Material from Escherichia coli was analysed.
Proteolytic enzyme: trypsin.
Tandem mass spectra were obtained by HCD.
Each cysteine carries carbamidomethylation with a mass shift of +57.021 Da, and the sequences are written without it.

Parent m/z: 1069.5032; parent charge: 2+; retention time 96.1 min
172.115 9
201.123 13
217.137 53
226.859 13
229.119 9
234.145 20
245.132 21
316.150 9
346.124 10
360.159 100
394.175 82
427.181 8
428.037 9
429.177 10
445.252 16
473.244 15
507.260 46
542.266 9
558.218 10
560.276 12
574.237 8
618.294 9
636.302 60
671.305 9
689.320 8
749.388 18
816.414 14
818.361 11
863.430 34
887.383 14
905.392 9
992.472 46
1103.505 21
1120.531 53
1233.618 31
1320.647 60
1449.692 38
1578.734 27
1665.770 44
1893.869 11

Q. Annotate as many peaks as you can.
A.
| m/z | ion |
|---|---|
| 201.123 | internal LS |
| 217.137 | a(2) |
| 229.119 | internal ID |
| 234.145 | y(2) |
| 245.132 | b(2) |
| 316.150 | internal DLS |
| 346.124 | internal SEE |
| 360.159 | b(3) |
| 394.175 | y(3) |
| 473.244 | b(4) |
| 507.260 | y(4) |
| 542.266 | b(5)-H2O |
| 560.276 | b(5) |
| 618.294 | y(5)-H2O |
| 636.302 | y(5) |
| 671.305 | b(6)-H2O |
| 689.320 | b(6) |
| 749.388 | y(6) |
| 818.361 | b(7) |
| 863.430 | y(7) |
| 887.383 | b(8)-H2O |
| 905.392 | b(8) |
| 992.472 | y(8) |
| 1103.505 | y(9)-NH3 |
| 1120.531 | y(9) |
| 1233.618 | y(10) |
| 1320.647 | y(11) |
| 1449.692 | y(12) |
| 1578.734 | y(13) |
| 1665.770 | y(14) |
| 1893.869 | y(16) |

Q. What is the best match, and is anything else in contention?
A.
1. MIDLSEESLQENIEICSK (confidence 99%)

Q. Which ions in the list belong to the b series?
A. b2, b3, b4, b5, b6, b7 and b8.

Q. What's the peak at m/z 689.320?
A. At m/z 689.320: b(6), corresponding to the first 6 residues (MIDLSE), charge 1+.

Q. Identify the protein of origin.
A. Fructose-bisphosphate aldolase class 2 (fbaA, P0AB72), residues 143 to 160.